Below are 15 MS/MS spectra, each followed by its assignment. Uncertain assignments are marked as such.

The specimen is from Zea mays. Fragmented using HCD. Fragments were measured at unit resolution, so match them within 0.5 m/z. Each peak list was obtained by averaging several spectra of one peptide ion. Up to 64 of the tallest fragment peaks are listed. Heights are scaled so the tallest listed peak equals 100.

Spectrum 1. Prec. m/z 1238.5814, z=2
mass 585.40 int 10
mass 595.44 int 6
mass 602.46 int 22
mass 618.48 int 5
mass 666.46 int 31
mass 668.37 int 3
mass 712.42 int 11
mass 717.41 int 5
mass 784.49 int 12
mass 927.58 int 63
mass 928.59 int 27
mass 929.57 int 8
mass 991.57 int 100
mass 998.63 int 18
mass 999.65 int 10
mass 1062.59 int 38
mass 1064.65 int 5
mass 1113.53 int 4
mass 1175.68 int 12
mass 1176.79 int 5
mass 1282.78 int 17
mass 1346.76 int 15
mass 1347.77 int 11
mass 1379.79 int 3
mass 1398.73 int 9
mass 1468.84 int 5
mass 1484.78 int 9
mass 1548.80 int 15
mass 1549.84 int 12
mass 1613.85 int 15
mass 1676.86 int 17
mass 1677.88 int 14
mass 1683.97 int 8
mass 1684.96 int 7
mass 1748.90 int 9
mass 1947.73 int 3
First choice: QIC[Carbamidomethyl]QAQAGASDGNLAPLDAM[Oxidation]SSVR (high)
Ion assignments:
mz,ion
595.44,y5
666.46,y6
991.57,y9
1062.59,y10
1175.68,y11
1346.76,y13
1548.80,y15
1676.86,y17
712.42,b6-NH3
998.63,b10-NH3
1113.53,b11-NH3
1468.84,b15-NH3
999.65,b10-NH3+i
1176.79,y11+i
1347.77,y13+i
1549.84,y15+i

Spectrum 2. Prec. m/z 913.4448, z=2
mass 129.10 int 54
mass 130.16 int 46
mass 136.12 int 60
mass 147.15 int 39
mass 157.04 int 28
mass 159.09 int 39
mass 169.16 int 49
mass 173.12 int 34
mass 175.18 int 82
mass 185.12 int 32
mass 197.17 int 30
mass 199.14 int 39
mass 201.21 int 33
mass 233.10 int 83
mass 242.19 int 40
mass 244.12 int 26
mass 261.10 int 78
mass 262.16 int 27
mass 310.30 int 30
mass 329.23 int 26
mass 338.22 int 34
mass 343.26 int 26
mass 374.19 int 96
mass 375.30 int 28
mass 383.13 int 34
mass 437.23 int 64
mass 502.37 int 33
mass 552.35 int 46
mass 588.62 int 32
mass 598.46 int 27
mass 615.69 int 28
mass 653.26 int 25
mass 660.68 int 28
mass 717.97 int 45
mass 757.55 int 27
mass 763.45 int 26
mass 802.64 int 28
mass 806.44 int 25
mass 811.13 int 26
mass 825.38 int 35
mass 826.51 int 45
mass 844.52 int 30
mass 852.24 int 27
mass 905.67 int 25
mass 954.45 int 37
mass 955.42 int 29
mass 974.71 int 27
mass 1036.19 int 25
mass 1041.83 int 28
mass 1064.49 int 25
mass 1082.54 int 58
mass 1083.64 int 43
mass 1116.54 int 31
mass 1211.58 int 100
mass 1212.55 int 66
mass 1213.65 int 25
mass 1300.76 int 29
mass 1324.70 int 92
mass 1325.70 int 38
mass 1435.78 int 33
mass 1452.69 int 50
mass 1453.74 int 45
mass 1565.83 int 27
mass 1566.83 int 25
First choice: M[Oxidation]LLQLEQEC[Carbamidomethyl]LDVYR (very high)
Ion assignments:
mz,ion
175.18,y1
338.22,y2
437.23,y3
552.35,y4
825.38,y6
954.45,y7
1082.54,y8
1211.58,y9
1324.70,y10
1452.69,y11
1565.83,y12
261.10,b2
374.19,b3
502.37,b4
157.04,y1-H2O
1064.49,y8-H2O
244.12,b2-NH3
598.46,b5-NH3
233.10,a2
136.12,Imm-Y
375.30,b3+i
1083.64,y8+i
1212.55,y9+i
1325.70,y10+i
1453.74,y11+i
1566.83,y12+i

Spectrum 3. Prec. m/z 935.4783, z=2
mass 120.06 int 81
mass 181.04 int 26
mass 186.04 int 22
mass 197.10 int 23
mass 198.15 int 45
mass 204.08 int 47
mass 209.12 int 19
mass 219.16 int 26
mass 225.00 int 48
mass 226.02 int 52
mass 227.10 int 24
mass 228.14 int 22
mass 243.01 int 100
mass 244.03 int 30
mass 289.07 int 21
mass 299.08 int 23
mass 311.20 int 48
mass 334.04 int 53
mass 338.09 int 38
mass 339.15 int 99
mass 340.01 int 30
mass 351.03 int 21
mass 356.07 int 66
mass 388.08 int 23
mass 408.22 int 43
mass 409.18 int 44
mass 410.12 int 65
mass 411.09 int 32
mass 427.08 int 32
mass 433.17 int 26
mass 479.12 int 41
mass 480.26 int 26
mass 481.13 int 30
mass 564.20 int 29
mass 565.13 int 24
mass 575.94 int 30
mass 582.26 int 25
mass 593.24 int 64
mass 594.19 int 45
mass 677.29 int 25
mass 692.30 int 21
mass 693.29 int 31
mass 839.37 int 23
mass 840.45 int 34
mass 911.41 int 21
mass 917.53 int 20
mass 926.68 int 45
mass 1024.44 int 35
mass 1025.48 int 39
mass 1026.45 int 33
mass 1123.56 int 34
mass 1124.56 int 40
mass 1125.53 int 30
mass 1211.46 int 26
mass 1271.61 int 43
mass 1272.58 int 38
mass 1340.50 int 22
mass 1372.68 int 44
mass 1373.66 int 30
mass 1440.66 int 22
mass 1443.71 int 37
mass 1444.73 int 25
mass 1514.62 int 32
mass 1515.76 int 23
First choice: QNLAATFVNAFVN[Deamidated]AGFGK (high)
Ion assignments:
mz,ion
204.08,y2
351.03,y3
408.22,y4
479.12,y5
693.29,y7
840.45,y8
911.41,y9
1025.48,y10
1124.56,y11
1271.61,y12
1372.68,y13
1443.71,y14
1514.62,y15
243.01,b2
356.07,b3
427.08,b4
186.04,y2-H2O
225.00,b2-H2O
226.02,b2-NH3
338.09,b3-H2O
339.15,b3-NH3
409.18,b4-H2O
410.12,b4-NH3
481.13,b5-NH3
582.26,b6-NH3
926.68,precursor-H2O²⁺
120.06,Imm-F
1125.53,y11+i
1272.58,y12+i
1515.76,y15+i

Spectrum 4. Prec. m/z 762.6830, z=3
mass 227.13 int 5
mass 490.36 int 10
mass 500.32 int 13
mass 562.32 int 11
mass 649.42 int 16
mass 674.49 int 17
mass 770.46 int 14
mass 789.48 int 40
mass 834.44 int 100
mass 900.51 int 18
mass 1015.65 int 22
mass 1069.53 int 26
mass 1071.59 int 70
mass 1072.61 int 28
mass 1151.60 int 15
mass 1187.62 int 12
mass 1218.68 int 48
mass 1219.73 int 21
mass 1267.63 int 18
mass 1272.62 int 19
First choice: REEM[Oxidation]SANYAFGPQDDDAIIK (high)
Ion assignments:
mz,ion
674.49,y6
789.48,y7
1071.59,y10
1218.68,y11
562.32,b4
649.42,b5
834.44,b7
1272.62,b11
900.51,y8-NH3
490.36,b8-H2O²⁺
1187.62,a10
1072.61,y10+i
1219.73,y11+i

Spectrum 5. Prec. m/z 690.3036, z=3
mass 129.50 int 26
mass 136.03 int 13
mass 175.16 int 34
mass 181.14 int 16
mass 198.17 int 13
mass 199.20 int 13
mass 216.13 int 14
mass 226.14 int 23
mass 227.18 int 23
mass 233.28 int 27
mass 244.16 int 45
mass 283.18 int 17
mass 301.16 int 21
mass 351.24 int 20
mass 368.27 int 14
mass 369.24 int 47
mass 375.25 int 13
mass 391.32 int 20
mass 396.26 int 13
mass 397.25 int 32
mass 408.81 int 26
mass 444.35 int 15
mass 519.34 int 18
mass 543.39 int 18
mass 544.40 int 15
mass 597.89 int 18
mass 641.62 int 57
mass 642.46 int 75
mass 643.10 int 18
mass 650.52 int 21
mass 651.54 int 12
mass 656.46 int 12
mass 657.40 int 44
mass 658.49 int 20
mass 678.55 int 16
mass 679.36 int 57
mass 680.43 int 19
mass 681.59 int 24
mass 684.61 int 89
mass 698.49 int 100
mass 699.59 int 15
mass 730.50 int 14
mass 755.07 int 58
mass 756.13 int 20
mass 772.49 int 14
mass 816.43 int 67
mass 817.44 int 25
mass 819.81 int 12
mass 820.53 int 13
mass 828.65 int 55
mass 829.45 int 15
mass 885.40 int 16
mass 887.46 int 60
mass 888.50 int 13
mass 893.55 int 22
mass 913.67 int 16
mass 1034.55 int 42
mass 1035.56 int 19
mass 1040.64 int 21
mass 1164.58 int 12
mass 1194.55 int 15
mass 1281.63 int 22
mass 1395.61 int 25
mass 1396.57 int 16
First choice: QN[Deamidated]GLFINSC[Carbamidomethyl]FAHC[Carbamidomethyl]QSER (high)
Ion assignments:
mz,ion
175.16,y1
391.32,y3
519.34,y4
679.36,y5
816.43,y6
408.81,y6²⁺
887.46,y7
444.35,y7²⁺
1034.55,y8
1194.55,y9
597.89,y9²⁺
1281.63,y10
641.62,y10²⁺
1395.61,y11
698.49,y11²⁺
755.07,y12²⁺
828.65,y13²⁺
885.40,y14²⁺
913.67,y15²⁺
244.16,b2
301.16,b3
226.14,b2-H2O
227.18,b2-NH3
283.18,b3-H2O
396.26,b4-H2O
397.25,b4-NH3
543.39,b5-H2O
656.46,b6-H2O
657.40,b6-NH3
1164.58,b10-H2O
216.13,a2
684.61,precursor-H2O³⁺
658.49,b6-NH3+i
680.43,y5+i
817.44,y6+i
888.50,y7+i
1396.57,y11+i

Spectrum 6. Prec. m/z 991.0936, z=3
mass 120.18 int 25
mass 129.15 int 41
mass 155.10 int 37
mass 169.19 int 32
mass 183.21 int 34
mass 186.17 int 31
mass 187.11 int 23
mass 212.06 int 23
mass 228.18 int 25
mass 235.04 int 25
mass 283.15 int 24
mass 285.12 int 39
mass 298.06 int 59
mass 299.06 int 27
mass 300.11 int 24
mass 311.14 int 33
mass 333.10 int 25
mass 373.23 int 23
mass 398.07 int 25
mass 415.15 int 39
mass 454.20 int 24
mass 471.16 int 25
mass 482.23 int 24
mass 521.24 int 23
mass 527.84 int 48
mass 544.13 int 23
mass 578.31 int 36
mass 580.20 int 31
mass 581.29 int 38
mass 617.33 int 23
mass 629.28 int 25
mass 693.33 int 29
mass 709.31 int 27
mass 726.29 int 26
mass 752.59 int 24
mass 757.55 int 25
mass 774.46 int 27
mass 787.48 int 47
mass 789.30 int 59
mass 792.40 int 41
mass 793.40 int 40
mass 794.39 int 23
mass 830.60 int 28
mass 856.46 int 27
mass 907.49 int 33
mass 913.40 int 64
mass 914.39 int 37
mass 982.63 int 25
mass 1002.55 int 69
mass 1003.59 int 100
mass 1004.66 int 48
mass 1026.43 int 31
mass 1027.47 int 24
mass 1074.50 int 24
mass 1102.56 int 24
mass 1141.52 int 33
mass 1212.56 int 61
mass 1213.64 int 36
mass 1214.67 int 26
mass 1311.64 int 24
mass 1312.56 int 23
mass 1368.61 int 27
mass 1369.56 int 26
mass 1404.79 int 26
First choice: M[Oxidation]HWTGC[Carbamidomethyl]PNSC[Carbamidomethyl]GQVQ[Deamidated]VADIGFMGC[Carbamidomethyl]LTK (low); alternatively M[Oxidation]HWTGC[Carbamidomethyl]PNSC[Carbamidomethyl]GQ[Deamidated]VQVADIGFMGC[Carbamidomethyl]LTK (low); alternatively M[Oxidation]HWTGC[Carbamidomethyl]PN[Deamidated]SC[Carbamidomethyl]GQVQVADIGFMGC[Carbamidomethyl]LTK (very low)
The peaks do not settle the modification site.
Ion assignments (first sequence):
mz,ion
521.24,y4
578.31,y5
709.31,y6
856.46,y7
913.40,y8
1026.43,y9
1141.52,y10
1212.56,y11
1311.64,y12
285.12,b2
471.16,b3
629.28,b5
789.30,b6
129.15,y1-H2O
544.13,b9²⁺ or a4
914.39,y8+i
1027.47,y9+i
1213.64,y11+i
1312.56,y12+i

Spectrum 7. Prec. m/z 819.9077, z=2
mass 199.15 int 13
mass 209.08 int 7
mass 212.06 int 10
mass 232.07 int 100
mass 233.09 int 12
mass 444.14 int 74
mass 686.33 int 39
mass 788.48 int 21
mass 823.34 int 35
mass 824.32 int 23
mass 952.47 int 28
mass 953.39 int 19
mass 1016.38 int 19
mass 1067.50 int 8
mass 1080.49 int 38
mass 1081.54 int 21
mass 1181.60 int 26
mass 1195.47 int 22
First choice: LGADTTGSLHLEPDGR (high)
Ion assignments:
mz,ion
232.07,y2
444.14,y4
686.33,y6
823.34,y7
1080.49,y10
1181.60,y11
1195.47,b12
824.32,y7+i
1081.54,y10+i

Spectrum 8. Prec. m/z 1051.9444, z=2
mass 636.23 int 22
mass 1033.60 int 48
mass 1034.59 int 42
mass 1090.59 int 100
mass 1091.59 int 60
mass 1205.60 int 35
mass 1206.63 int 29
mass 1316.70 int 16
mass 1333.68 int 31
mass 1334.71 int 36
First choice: QS[Phospho]SSNSVQDGPPWDSLYR (very low); alternatively QSS[Phospho]SNSVQDGPPWDSLYR (very low); alternatively QSSS[Phospho]NSVQDGPPWDSLYR (very low); alternatively QSSSNS[Phospho]VQDGPPWDSLYR (very low)
The peaks do not settle the modification site.
Ion assignments (first sequence):
mz,ion
1033.60,y8
1090.59,y9
1205.60,y10
1333.68,y11
636.23,y5-NH3
1316.70,y11-NH3
1091.59,y9+i
1206.63,y10+i

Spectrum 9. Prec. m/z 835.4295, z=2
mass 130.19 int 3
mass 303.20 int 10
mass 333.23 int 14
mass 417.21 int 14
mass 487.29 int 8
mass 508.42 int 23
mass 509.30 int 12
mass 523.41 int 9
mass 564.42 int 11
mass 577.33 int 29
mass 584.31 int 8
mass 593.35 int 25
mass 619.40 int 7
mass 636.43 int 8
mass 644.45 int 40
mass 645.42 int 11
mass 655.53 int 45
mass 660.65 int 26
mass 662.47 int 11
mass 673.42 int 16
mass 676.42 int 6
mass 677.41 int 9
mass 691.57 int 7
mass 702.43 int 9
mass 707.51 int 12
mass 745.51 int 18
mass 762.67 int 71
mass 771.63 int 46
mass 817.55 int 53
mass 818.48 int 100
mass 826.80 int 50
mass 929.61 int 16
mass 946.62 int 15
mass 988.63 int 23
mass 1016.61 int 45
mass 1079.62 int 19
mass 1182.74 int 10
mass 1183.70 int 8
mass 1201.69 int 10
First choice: RAHVQPQQAPSHADK (high)
Ion assignments:
mz,ion
333.23,y3
817.55,b7
1016.61,b9
762.67,b14²⁺
130.19,y1-NH3
636.43,y6-H2O
707.51,y7-H2O
644.45,y12-H2O²⁺
1182.74,b11-H2O
564.42,a5
988.63,a9
826.80,precursor-H2O²⁺

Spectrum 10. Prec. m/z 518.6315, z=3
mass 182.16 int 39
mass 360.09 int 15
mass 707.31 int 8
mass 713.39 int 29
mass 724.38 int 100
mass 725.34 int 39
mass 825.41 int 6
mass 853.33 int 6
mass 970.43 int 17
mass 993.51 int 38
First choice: QVGYLGIVHAEVLR (low)
Ion assignments:
mz,ion
724.38,y6
993.51,y9
707.31,y6-NH3
713.39,y13²⁺ or b7-H2O
725.34,y6+i

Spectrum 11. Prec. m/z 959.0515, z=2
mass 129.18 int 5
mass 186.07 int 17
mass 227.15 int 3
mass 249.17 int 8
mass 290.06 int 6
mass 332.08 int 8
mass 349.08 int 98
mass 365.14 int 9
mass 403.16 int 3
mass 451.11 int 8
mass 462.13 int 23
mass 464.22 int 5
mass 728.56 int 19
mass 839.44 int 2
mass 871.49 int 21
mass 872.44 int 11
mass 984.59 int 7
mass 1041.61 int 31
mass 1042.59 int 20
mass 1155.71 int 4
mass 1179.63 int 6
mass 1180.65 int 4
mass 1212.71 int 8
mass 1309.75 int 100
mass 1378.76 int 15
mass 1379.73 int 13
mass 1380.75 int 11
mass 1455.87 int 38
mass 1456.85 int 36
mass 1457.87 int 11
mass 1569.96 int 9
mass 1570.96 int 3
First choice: NAYIFPGLGLGLVISGAVR (high)
Ion assignments:
mz,ion
871.49,y9
984.59,y10
1041.61,y11
1455.87,y15
728.56,y15²⁺
186.07,b2
349.08,b3
462.13,b4
332.08,b3-NH3
872.44,y9+i
1042.59,y11+i
1456.85,y15+i

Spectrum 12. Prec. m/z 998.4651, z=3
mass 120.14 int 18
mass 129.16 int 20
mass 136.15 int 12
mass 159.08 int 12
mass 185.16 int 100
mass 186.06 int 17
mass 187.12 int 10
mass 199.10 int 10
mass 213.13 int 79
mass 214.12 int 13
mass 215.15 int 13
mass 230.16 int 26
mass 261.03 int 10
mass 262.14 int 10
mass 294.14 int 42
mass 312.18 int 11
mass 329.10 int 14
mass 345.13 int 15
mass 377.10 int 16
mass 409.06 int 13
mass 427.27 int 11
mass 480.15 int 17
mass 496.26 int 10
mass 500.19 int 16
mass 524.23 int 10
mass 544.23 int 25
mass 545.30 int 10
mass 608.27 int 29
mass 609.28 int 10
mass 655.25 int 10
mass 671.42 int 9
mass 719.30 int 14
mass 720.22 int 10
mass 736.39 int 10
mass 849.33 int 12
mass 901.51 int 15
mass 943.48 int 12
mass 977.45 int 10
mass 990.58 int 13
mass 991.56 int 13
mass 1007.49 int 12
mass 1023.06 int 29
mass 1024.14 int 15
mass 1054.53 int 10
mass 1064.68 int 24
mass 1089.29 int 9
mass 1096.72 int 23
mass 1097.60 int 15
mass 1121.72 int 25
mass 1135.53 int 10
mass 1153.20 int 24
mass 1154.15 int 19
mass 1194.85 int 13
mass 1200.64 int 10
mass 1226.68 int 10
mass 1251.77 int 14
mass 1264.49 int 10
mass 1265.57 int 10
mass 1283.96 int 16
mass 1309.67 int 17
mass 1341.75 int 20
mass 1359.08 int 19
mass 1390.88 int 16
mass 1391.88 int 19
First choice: LVVDN[Deamidated]FLM[Oxidation]GWWDHVEQGTLQGAADM[Oxidation]K (high)
Ion assignments:
mz,ion
294.14,y2
409.06,y3
480.15,y4
608.27,y6
736.39,y7
849.33,y8
1007.49,y10
1135.53,y11
1264.49,y12
901.51,y16²⁺
1096.72,y19²⁺
1153.20,y20²⁺
1226.68,y21²⁺
213.13,b2
312.18,b3
427.27,b4
129.16,y1-H2O
719.30,y7-NH3
524.23,b5-H2O
671.42,b6-H2O
185.16,a2
1283.96,y22²⁺ or b23-H2O²⁺
1341.75,y23²⁺ or b24-H2O²⁺
120.14,Imm-F
159.08,Imm-W
609.28,y6+i

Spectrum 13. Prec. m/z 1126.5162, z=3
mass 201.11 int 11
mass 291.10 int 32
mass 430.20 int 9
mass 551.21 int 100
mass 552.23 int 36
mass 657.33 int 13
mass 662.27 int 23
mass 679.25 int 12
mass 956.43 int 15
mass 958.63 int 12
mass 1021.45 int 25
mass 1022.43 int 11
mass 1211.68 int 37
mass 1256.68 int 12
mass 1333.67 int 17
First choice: M[Oxidation]SNYDTDIFM[Oxidation]PIFDAIHQ[Deamidated]LAGDGIQPYSGK (low); alternatively M[Oxidation]SN[Deamidated]YDTDIFM[Oxidation]PIFDAIHQLAGDGIQPYSGK (very low)
The peaks do not settle the modification site.
Ion assignments (first sequence):
mz,ion
291.10,y3
551.21,y5
679.25,y6
1021.45,y10
1211.68,y22²⁺
662.27,y6-NH3
956.43,b8 or y26³⁺
552.23,y5+i

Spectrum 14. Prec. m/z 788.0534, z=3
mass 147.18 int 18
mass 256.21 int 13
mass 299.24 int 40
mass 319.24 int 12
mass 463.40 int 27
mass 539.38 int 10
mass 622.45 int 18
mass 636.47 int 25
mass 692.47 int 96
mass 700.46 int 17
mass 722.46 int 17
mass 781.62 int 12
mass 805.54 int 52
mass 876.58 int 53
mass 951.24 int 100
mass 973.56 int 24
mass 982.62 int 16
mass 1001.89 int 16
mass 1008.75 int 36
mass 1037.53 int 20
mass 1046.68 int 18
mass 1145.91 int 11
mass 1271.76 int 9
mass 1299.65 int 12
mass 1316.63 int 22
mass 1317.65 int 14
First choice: NTMTFNNAHDGLVAALAASSATGK (high)
Ion assignments:
mz,ion
147.18,y1
463.40,y5
692.47,y8
805.54,y9
876.58,y10
1046.68,y12
1008.75,y21²⁺
1316.63,b12
1299.65,b12-NH3
319.24,a3
1317.65,b12+i

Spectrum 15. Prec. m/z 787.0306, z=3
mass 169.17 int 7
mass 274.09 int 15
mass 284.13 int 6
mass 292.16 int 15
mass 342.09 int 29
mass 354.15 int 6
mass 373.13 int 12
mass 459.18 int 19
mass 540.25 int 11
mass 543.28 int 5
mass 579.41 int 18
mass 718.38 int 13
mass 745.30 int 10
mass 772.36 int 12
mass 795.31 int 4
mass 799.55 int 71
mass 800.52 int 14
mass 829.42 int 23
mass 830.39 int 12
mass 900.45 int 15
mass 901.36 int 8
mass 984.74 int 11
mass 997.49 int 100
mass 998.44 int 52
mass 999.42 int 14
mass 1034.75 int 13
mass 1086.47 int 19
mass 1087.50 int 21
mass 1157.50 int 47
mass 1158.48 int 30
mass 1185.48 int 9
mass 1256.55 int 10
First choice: QYVQENPDEVC[Carbamidomethyl]PAGWKPGER (high)
Ion assignments:
mz,ion
772.36,y6
829.42,y7
900.45,y8
997.49,y9
1157.50,y10
579.41,y10²⁺
1256.55,y11
799.55,y14²⁺
984.74,y17²⁺
1034.75,y18²⁺
292.16,b2
274.09,b2-H2O
373.13,b3-H2O
745.30,b6-NH3
1086.47,b9-NH3
1185.48,b10-NH3
830.39,y7+i
901.36,y8+i
998.44,y9+i
1158.48,y10+i